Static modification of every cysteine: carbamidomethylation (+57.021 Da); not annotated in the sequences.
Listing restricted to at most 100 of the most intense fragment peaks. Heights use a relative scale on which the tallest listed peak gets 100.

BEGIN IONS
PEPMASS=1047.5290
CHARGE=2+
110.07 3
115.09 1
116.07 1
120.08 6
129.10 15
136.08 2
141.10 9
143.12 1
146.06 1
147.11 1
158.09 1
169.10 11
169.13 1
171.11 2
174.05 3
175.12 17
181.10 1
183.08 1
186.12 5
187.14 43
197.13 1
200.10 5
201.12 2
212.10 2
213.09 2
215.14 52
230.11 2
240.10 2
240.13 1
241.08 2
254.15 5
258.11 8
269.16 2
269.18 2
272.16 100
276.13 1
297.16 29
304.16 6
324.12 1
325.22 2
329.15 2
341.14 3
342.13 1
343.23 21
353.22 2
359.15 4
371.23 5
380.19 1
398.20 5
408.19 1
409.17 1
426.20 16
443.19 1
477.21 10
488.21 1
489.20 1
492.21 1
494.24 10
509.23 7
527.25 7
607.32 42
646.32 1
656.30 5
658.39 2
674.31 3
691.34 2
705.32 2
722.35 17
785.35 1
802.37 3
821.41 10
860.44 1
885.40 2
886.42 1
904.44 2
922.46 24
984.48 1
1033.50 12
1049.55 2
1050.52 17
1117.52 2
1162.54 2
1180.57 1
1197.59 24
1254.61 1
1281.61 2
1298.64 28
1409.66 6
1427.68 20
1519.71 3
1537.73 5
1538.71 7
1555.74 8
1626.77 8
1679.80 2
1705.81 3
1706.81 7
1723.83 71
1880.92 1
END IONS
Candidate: TLGVPAQETFQTVDLW[Trp->Kynurenin]ER
Confidence in the match: 90%
Modifications: oxidation to kynurenine on W16
Molecular formula: C93H144N24O31
Share of listed intensity explained: 87%
Backbone bonds with an ion: 16 of 17
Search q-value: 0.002
Explained peaks:
y_1 175.12
y_2 304.16
y_3 494.24
y_4 607.32
y_5 722.35
y_6 821.41
y_7 922.46
y_8 1050.52
y_9 1197.59
y_10 1298.64
y_11 1427.68
y_12 1555.74
y_13 1626.77
y_14 1723.83
b_2 215.14
b_3 272.16
b_4 371.23
y_1-NH3 158.09
y_3-NH3 477.21
y_5-NH3 705.32
y_7-H2O 904.44
y_8-NH3 1033.50
y_9-NH3 1180.57
y_10-NH3 1281.61
y_11-H2O 1409.66
y_12-H2O 1537.73
y_12-NH3 1538.71
y_14-H2O 1705.81
y_14-NH3 1706.81
b_2-H2O 197.13
b_3-H2O 254.15
b_4-H2O 353.22
a_2 187.14
a_4 343.23
PA-CO internal 141.10
LG-CO internal 143.12
PA internal 169.10
LG internal 171.11
AQ internal 200.10
TV internal 201.12
QT-H2O internal 212.10
QT internal 230.11
QE-H2O internal 240.10
QE internal 258.11
FQ internal 276.13
PAQ internal 297.16
AQE internal 329.15
PAQE internal 426.20
PAQET internal 527.25
PAQETF internal 674.31
immonium F 120.08

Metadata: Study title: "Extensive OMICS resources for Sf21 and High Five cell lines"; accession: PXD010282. Organisms in this study: Spodoptera frugiperda and Trichoplusia ni. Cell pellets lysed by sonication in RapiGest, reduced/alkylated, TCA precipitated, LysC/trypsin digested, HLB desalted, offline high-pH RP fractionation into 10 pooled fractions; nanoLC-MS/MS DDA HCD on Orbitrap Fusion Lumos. The sample: strain: Sf21; material: cells; extract: tryptic peptides, high pH reversed-phase prefractionated; method: MaxQuant Andromeda peak list, HCD FTMS. Protease: trypsin. Charge deconvolution was applied to those fragments whose charge was readable.